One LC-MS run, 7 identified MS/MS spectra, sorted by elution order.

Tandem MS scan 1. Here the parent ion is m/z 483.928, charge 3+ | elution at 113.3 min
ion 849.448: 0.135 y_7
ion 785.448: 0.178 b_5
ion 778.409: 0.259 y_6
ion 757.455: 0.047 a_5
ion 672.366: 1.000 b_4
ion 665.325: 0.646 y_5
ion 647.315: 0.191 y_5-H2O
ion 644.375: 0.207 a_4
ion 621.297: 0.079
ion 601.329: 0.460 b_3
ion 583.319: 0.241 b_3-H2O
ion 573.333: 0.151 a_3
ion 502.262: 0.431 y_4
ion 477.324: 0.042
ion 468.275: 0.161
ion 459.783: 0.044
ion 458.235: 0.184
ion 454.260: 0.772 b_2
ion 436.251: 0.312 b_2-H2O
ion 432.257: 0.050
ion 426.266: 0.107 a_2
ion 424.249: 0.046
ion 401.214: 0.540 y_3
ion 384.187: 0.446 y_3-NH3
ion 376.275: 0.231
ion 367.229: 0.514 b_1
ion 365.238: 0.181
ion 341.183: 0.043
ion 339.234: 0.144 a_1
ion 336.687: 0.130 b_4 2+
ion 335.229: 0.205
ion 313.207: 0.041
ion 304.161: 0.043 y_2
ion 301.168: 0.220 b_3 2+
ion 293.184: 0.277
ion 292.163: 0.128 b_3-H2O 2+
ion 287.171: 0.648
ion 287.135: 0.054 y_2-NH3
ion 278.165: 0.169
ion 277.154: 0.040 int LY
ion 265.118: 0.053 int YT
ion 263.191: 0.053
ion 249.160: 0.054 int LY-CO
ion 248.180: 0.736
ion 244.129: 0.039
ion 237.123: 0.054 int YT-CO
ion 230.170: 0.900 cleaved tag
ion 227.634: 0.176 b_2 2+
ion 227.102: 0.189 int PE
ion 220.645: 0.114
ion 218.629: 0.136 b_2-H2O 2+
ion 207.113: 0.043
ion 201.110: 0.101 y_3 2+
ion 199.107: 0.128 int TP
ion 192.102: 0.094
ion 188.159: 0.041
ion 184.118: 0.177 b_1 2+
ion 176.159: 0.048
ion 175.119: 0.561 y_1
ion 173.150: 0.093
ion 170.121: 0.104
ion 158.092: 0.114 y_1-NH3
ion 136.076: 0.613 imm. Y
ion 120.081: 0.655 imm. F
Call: [+229.1629]-HSFALYTPER - firm, 99%
Elemental formula: C64[13C]4H101N16[15N]O18; Calculated monoisotopic mass: 1448.7615 Da; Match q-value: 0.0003; Protein's organism: Homo sapiens

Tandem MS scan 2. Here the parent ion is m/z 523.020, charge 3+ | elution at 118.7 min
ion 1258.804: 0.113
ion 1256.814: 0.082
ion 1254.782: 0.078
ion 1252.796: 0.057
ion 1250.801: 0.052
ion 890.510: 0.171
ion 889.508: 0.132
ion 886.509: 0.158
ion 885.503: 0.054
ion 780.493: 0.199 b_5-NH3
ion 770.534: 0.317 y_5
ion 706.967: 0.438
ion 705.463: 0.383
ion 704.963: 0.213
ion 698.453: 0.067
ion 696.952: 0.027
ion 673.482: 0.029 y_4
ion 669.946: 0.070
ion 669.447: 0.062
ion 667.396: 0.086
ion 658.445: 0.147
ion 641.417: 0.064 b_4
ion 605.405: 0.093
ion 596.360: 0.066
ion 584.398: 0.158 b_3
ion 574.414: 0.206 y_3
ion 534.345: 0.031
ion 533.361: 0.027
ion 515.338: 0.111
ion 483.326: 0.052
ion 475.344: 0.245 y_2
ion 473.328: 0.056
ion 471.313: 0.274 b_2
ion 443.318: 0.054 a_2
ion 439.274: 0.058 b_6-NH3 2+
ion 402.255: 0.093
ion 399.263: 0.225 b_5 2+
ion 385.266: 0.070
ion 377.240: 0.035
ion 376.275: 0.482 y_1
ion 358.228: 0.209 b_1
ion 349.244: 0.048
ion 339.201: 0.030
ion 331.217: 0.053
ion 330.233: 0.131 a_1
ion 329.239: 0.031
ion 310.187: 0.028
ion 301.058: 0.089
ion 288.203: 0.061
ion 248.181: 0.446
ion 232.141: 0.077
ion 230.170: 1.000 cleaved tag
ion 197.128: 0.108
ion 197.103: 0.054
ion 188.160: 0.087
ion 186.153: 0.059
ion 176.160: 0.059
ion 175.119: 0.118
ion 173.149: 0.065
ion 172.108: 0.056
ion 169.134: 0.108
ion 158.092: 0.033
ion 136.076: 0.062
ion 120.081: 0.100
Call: [+229.1629]-QIIGRPVVVK[+229.1629] - firm, 99%
Elemental formula: C67[13C]8H133N17[15N]2O16; Calculated monoisotopic mass: 1566.0387 Da; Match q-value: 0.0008; Protein's organism: Homo sapiens

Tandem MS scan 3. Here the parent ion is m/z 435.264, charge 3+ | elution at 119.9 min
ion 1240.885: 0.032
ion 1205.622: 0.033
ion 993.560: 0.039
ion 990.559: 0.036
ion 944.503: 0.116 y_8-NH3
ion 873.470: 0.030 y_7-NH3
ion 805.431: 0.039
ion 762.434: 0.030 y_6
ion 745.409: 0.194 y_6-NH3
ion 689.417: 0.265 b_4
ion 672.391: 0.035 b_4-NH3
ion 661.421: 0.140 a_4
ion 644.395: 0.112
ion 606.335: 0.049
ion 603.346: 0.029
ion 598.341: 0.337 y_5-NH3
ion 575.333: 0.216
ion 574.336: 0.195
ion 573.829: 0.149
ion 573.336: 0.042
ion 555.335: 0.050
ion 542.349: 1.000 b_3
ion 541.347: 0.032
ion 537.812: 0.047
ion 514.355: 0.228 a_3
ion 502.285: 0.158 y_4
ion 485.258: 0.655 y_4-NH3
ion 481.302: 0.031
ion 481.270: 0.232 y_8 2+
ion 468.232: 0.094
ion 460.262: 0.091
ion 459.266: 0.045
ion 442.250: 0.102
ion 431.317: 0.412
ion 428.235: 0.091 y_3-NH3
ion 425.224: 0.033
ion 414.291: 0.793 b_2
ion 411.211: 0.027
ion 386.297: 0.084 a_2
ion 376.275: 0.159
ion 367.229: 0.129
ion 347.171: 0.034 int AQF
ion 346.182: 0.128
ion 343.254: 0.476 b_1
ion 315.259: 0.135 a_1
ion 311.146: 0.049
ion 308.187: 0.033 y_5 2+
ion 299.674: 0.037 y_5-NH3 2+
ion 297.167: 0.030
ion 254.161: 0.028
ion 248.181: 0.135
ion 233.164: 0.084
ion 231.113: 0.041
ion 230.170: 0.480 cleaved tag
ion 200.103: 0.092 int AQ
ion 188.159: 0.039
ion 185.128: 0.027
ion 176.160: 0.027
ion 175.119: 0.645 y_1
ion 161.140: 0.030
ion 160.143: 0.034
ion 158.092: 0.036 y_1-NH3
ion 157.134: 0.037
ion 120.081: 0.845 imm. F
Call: [+229.1629]-LAQFIGNRR - firm, 99%
Elemental formula: C55[13C]4H99N18[15N]O14; Calculated monoisotopic mass: 1302.7723 Da; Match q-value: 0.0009; Protein's organism: Homo sapiens

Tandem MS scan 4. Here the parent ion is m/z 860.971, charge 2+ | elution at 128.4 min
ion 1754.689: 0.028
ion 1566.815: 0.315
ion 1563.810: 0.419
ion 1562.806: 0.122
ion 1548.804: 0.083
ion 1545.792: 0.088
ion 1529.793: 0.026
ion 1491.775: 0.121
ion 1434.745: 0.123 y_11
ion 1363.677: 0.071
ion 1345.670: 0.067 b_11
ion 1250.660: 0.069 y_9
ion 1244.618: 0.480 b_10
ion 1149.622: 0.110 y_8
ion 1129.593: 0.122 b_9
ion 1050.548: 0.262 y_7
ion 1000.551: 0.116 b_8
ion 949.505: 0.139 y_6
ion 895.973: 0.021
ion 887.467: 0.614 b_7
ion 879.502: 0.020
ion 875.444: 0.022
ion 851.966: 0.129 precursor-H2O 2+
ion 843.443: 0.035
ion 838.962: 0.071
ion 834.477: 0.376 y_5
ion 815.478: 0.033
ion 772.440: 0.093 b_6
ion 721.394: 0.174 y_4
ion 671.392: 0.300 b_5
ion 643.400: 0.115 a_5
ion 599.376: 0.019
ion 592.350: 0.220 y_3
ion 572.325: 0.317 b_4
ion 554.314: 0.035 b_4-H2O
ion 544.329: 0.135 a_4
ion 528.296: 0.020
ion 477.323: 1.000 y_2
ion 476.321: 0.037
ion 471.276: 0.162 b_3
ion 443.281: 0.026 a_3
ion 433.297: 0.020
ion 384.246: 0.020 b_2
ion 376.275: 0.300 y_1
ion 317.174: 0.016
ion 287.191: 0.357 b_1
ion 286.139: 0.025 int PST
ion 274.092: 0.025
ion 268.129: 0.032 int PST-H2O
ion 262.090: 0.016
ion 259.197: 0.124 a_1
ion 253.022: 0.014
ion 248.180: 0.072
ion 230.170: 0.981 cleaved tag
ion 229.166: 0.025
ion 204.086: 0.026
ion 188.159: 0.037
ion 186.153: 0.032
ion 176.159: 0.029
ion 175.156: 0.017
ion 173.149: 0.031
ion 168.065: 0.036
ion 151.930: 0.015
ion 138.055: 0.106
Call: [+229.1629]-GPSTVTDLEDTK[+229.1629] - firm, 99%
Elemental formula: C68[13C]8H127N15[15N]2O27; Calculated monoisotopic mass: 1719.9296 Da; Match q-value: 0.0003; Protein's organism: Homo sapiens

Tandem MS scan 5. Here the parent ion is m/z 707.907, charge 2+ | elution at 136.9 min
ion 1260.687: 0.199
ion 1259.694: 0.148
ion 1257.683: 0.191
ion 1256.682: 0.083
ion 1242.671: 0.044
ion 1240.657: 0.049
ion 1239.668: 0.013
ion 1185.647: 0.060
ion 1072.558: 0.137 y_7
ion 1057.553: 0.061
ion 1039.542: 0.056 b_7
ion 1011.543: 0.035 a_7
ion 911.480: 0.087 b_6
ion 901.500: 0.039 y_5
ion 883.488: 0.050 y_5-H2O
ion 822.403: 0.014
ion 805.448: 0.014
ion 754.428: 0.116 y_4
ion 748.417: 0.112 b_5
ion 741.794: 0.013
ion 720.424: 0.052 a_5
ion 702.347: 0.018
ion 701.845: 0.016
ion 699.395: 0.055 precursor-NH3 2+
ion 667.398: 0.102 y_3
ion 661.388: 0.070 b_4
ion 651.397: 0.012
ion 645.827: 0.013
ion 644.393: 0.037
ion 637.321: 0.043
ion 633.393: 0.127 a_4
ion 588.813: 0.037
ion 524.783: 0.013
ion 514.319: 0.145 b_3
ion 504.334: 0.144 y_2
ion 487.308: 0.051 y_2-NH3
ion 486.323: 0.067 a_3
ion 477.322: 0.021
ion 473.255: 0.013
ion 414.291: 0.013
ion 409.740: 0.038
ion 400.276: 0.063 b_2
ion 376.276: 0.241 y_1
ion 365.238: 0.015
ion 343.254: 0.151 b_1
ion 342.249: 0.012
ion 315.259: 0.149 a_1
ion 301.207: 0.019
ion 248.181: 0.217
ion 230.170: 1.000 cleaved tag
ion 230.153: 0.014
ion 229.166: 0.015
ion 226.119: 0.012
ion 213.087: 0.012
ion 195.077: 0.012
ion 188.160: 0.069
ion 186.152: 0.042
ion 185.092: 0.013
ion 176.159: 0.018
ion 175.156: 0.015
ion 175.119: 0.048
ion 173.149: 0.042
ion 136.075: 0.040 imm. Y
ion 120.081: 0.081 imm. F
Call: [+229.1629]-LGNFSYQK[+229.1629] - firm, 99%
Elemental formula: C60[13C]8H105N13[15N]2O17; Calculated monoisotopic mass: 1413.8022 Da; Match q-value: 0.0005; Protein's organism: Homo sapiens

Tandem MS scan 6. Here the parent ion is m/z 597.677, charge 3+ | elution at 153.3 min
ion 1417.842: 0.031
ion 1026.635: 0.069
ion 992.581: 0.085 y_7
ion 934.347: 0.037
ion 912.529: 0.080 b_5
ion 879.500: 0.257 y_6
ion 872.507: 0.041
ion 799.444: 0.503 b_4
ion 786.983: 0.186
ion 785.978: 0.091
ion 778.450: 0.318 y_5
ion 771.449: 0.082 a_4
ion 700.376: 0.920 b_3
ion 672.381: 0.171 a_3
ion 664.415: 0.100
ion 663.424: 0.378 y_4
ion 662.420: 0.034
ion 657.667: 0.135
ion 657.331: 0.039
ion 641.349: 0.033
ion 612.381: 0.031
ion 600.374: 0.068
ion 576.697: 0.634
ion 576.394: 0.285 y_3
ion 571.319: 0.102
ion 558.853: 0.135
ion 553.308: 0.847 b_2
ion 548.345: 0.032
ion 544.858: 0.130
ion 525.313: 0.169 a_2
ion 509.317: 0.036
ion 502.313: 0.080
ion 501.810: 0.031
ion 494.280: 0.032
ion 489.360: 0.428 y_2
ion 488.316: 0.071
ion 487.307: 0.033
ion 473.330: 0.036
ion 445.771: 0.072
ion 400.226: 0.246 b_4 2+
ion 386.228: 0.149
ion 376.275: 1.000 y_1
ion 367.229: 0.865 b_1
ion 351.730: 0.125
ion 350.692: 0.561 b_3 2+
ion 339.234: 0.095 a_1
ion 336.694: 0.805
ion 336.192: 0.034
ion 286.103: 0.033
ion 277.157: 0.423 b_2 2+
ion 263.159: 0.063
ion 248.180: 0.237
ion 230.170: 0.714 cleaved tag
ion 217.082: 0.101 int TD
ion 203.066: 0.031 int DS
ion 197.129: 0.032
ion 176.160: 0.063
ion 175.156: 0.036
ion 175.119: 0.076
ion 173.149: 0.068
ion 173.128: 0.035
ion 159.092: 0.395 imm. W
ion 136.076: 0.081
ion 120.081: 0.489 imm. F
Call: [+229.1629]-HWFVLTDSSLK[+229.1629] - firm, 99%
Elemental formula: C79[13C]8H133N17[15N]2O21; Calculated monoisotopic mass: 1790.0133 Da; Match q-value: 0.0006; Protein's organism: Homo sapiens

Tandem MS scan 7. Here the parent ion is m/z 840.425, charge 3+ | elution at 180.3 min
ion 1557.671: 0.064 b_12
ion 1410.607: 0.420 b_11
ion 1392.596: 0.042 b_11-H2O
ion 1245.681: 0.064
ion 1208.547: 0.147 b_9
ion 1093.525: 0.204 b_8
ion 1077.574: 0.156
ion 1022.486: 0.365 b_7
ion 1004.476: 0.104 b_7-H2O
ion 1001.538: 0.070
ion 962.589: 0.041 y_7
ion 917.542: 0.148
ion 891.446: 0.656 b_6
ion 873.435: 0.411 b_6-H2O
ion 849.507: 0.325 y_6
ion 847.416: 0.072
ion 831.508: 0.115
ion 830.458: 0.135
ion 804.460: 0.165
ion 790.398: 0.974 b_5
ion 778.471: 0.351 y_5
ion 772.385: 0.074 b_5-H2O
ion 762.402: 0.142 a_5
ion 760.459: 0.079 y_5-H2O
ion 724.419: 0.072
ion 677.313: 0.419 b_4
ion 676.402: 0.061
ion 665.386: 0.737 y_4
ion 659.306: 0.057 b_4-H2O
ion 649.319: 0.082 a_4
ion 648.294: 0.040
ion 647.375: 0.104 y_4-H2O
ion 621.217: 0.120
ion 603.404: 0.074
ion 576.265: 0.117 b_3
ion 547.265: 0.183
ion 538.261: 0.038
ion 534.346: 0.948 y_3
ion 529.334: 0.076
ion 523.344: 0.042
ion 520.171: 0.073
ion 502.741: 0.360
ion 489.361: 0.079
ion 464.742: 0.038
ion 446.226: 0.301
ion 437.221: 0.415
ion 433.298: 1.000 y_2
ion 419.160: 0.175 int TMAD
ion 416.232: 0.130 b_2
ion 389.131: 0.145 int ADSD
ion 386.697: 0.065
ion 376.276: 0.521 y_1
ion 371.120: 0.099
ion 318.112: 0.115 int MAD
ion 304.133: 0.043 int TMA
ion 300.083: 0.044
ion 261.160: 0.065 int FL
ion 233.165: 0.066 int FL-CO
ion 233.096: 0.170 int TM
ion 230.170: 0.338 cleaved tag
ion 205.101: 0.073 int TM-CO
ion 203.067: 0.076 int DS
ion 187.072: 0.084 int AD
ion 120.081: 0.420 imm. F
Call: [+229.1629]-ADC[+57.0215]TITMADSDFLALMTGK[+229.1629] - firm, 99%
Elemental formula: C102[13C]8H181N23[15N]2O35S3; Calculated monoisotopic mass: 2518.2523 Da; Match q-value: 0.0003; Protein's organism: Homo sapiens

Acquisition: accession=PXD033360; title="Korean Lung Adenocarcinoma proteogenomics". Species sampled: Homo sapiens. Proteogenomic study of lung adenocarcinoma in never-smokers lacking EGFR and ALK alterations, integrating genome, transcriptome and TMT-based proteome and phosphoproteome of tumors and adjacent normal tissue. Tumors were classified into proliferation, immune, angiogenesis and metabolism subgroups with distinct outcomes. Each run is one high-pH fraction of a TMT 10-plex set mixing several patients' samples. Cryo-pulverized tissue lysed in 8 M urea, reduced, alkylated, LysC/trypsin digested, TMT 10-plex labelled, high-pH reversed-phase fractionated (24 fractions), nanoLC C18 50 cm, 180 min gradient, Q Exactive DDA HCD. Sample conditions: material: lung tissue; clinical group: never-smoker lung adenocarcinoma without EGFR or ALK alteration; extract: tryptic peptides, high-pH reversed-phase fraction, global proteome; fraction: 23. Proteins were cut into peptides with trypsin. The instrument was Q Exactive, and the fragmentation method was HCD.